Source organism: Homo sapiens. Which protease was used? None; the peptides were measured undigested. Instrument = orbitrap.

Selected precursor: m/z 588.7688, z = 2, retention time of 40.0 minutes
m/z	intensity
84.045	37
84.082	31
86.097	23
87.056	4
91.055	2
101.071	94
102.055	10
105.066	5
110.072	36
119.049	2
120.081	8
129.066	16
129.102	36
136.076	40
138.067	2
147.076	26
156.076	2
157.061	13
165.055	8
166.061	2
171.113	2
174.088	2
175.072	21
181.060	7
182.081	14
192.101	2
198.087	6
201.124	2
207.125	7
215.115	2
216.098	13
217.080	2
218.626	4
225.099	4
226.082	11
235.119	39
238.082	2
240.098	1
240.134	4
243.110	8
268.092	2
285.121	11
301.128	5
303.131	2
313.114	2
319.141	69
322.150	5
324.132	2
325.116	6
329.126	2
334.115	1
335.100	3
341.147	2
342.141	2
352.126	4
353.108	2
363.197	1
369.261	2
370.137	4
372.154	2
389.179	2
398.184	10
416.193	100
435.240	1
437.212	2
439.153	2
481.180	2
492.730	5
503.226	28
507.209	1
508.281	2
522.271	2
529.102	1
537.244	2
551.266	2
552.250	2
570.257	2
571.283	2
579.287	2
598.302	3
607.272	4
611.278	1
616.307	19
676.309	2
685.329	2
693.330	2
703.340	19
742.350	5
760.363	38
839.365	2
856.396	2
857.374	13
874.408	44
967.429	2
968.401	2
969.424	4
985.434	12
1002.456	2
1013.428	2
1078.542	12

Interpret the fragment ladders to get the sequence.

The uncharged mass of the precursor at m/z 588.7688 (2+) is 1175.523 Da.

y ions: C-terminus first, starting mass water plus a proton (19.018):
y1 182.081: +163.063 = Y
y2 319.141: +137.060 = H
y3 416.193: +97.052 = P
y4 503.226: +87.033 = S
y5 616.307: +113.081 = L/I
y6 703.340: +87.033 = S
y7 760.363: +57.023 = G
y8 874.408: +114.045 = N
y9 1002.456: +128.048 = Q
End of the y ladder to MH+: 174.07 = perhaps S + S

b series read N-terminus first; origin at a proton (1.007):
b2 175.072: +174.065 = maybe A + C, or S + S; order not shown
b3 303.131: +128.059 = Q

Together the steps give [gap 174.065]QNGSLSPHY, with each open stretch written as its mass. Read L as L or I.

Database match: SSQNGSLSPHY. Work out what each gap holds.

SS weighs 174.064, for the gap of 174.065.
The whole peptide comes to 1175.521 Da, against 1175.523 measured.

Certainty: confident
Marked peaks:
  182.081 y1
  319.141 y2
  416.193 y3
  503.226 y4
  616.307 y5
  703.340 y6
  760.363 y7
  874.408 y8
  1002.456 y9
  175.072 b2
  303.131 b3
  301.128 y2-H2O
  398.184 y3-H2O
  598.302 y5-H2O
  685.329 y6-H2O
  742.350 y7-H2O
  856.396 y8-H2O
  857.374 y8-NH3
  985.434 y9-NH3
  492.730 y9-H2O 2+
  157.061 b2-H2O
  285.121 b3-H2O
  147.076 a2
  198.087 int(SQ-H2O)
  201.124 int(SL)
  207.125 int(PH-CO)
  215.115 int(QN-CO)
  216.098 int(SQ)
  235.119 int(PH)
  243.110 int(QN)
  322.150 int(SPH)
  84.045 Imm-Q-NH3
  86.097 Imm-L/I
  87.056 Imm-N
  101.071 Imm-Q
  110.072 Imm-H
  136.076 Imm-Y